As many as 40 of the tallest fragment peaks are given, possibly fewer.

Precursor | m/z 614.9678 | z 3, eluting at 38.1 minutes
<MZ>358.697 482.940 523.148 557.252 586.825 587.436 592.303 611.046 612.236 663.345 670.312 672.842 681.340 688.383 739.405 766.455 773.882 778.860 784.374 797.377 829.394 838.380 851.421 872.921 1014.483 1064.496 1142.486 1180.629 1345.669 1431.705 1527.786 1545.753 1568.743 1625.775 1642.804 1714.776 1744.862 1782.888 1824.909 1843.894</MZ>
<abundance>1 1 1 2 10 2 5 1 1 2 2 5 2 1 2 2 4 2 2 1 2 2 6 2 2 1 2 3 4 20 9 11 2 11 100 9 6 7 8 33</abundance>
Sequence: KFLDTSHYSTAGSSSVR (confidence 90%)
Chemical formula: C79H123N23O28
Error: -5.0 ppm
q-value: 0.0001
Protein: Exocyst complex component 4 (EXOC4, Q96A65)
Protein positions: 240-256
Protein's organism: Homo sapiens
Observed mass: 1841.882 Da
Residues the ladder does not order: L3-D4, T5-H7, S9-T10, G12-R17
Ion assignments:
592.303 → y6
663.345 → y7
670.312 → y13(2+)
784.374 → y15(2+)
851.421 → y9
1014.483 → y10
1714.776 → y16

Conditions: The sample comes from Homo sapiens. Sample conditions: material: esophageal biopsy. Digestion protease: trypsin. Data acquired on timsTOF Pro 2.